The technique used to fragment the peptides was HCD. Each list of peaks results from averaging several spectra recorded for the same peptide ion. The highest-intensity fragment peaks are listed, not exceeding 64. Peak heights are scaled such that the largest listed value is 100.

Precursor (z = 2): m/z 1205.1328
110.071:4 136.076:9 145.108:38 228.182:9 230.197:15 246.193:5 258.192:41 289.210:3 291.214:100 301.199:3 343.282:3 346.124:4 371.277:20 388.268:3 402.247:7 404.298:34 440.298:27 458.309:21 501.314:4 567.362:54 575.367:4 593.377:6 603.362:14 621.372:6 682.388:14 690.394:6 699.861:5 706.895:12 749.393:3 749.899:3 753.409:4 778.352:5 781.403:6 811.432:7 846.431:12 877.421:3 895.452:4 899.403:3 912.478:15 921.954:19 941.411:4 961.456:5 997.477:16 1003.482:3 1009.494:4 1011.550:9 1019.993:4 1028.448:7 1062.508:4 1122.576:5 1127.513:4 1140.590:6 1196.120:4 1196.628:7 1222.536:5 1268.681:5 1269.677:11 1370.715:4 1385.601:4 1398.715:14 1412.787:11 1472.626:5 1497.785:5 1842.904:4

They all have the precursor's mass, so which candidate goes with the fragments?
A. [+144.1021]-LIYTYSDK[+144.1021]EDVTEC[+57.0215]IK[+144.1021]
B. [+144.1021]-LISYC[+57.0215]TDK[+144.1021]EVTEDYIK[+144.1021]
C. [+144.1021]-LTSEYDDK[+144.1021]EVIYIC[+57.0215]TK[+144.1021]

Candidate B: [+144.1021]-LISYC[+57.0215]TDK[+144.1021]EVTEDYIK[+144.1021]. How many b and y ions does each candidate match? 6 for A, 25 for B and 3 for C.

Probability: 0.99
Fragment assignments:
immonium Y	136.076
intact tag	145.108
a1	230.197
b1	258.192
y1	291.214
a2	343.282
int. TED	346.124
b2	371.277
int. K[+144.1021]E	402.247
y2	404.298
b3-18	440.298
b3	458.309
int. K[+144.1021]EV	501.314
y3	567.362
a4	593.377
b4-18	603.362
b4	621.372
y4	682.388
b9^2	699.861
y9^2	706.895
b10^2	749.393
b10^2 isotope	749.899
a5	753.409
b5	781.403
y5	811.432
y6-17	895.452
y6	912.478
b13^2	921.954
b7	997.477
b14^2	1003.482
y7	1011.550
y14^2	1019.993
y8-18	1122.576
y8	1140.590
precursor-18^2	1196.120
precursor-17^2	1196.628
b8	1269.677
a9	1370.715
b9	1398.715
y9	1412.787
b10	1497.785
b13	1842.904